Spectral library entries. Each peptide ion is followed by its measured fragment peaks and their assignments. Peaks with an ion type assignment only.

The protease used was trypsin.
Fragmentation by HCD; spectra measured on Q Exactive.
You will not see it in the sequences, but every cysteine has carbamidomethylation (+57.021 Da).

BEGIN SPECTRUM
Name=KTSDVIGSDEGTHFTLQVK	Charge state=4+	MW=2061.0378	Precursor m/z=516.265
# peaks
	872.500: 17% = y(7)
	735.439: 17% = y(6)
	709.849: 53% = y(13)(2+)
	701.350: 17% = y(13)-H2O(2+) isotope
	700.844: 13% = y(13)-H2O(2+)
	644.360: 6% = b(6)
	637.819: 9% = y(11)(2+)
	580.308: 8% = y(10)(2+)
	571.308: 8% = y(10)-H2O(2+)
	531.278: 100% = b(5)
	513.266: 21% = b(5)-H2O
	503.281: 21% = a(5)
	436.754: 13% = y(7)(2+)
	432.210: 36% = b(4)
	414.198: 12% = b(4)-H2O
	374.240: 7% = y(3)
	356.230: 6% = y(3)-H2O
	304.113: 6% = int TSD
	246.181: 16% = y(2)
	147.113: 14% = y(1)
END SPECTRUM
Probability: 0.99

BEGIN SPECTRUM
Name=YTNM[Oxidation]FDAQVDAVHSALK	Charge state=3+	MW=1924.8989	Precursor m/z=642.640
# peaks
	1067.583: 17% = y(10)
	939.528: 50% = y(9)
	840.460: 84% = y(8)
	788.295: 23% = b(6)
	725.433: 36% = y(7)
	692.356: 22% = y(13)-NH3(2+)
	654.398: 28% = y(6)
	555.328: 56% = y(5)
	537.318: 11% = y(5)-H2O
	526.198: 17% = b(4)
	418.267: 29% = y(4)
	409.220: 12% = int HSAL
	331.234: 11% = y(3)
	296.136: 10% = int HSA
	265.119: 14% = b(2)
	260.197: 12% = y(2)
	237.124: 51% = a(2)
	147.113: 24% = y(1)
	136.076: 100% = imm(Y)
END SPECTRUM
Probability: 0.99

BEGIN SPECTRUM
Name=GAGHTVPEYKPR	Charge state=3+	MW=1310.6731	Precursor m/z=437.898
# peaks
	789.423: 63% = y(6)
	692.374: 21% = y(5)
	674.362: 8% = y(5)-H2O
	563.806: 7% = y(9)(2+)
	563.331: 82% = y(4)
	523.263: 42% = b(6)
	505.251: 37% = b(6)-H2O
	495.264: 11% = a(6)
	431.896: 8% = p-H2O(3+)
	424.195: 12% = b(5)
	406.184: 6% = b(5)-H2O
	400.266: 36% = y(3)
	395.216: 56% = y(6)(2+)
	376.204: 11% = y(9)(3+)
	296.134: 12% = int GHT
	292.167: 10% = int YK
	282.169: 44% = y(4)(2+)
	278.124: 11% = int GHT-H2O
	272.172: 100% = y(2)
	255.145: 8% = y(2)-NH3
	227.102: 21% = int PE
	201.123: 7% = int TV
	199.108: 18% = int PE-CO
	195.088: 29% = int GH
	175.119: 26% = y(1)
	173.129: 25% = int TV-CO
	167.093: 19% = int GH-CO
	136.076: 68% = imm(Y)
	129.066: 20% = b(2)
	110.071: 35% = imm(H)
	101.071: 35% = a(2)
END SPECTRUM
Probability: 0.99

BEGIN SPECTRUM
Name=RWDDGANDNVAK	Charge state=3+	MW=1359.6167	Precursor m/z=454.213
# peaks
	701.307: 18% = b(6)
	683.292: 7% = b(6)-H2O
	660.333: 47% = y(6)
	643.307: 19% = y(6)-NH3
	630.265: 100% = b(5)
	613.244: 5% = b(5)-NH3
	612.254: 5% = b(5)-H2O
	573.244: 29% = b(4)
	555.230: 4% = b(4)-H2O
	546.289: 21% = y(5)
	458.216: 21% = b(3)
	443.188: 7% = int NDNV
	431.262: 13% = y(4)
	414.235: 5% = y(4)-NH3
	344.120: 9% = int NDN
	343.188: 4% = b(2)
	317.218: 8% = y(3)
	230.078: 21% = int ND
	218.151: 29% = y(2)
	214.120: 4% = int NV
	200.140: 6% = y(2)-H2O
	147.113: 25% = y(1)
	130.087: 14% = y(1)-NH3
	129.103: 16% = y(1)-H2O
	129.067: 7% = int GA
	112.087: 7% = imm(R-NH3)
	101.071: 8% = int GA-CO
END SPECTRUM
Probability: 0.99

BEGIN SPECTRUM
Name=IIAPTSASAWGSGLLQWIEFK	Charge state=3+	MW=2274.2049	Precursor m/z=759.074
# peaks
	1277.687: 54% = y(11)
	1199.599: 22% = b(13)
	1133.630: 20% = y(9)
	963.527: 45% = y(7)
	850.448: 54% = y(6)
	833.425: 27% = y(6)-NH3
	741.411: 17% = b(8)
	722.390: 68% = y(5)
	541.313: 17% = int LLQW
	536.309: 26% = y(4)
	428.226: 16% = int LQW
	423.225: 34% = y(3)
	417.215: 14% = y(6)-NH3(2+)
	405.215: 41% = y(3)-H2O
	357.175: 14% = int APTS
	315.145: 12% = int QW
	300.173: 15% = int WI
	294.182: 51% = y(2)
	287.150: 13% = int QW-CO
	242.149: 22% = int LQ
	227.175: 66% = b(2)
	199.181: 76% = a(2)
	171.112: 11% = int GL
	159.091: 100% = imm(W)
END SPECTRUM
Probability: 0.99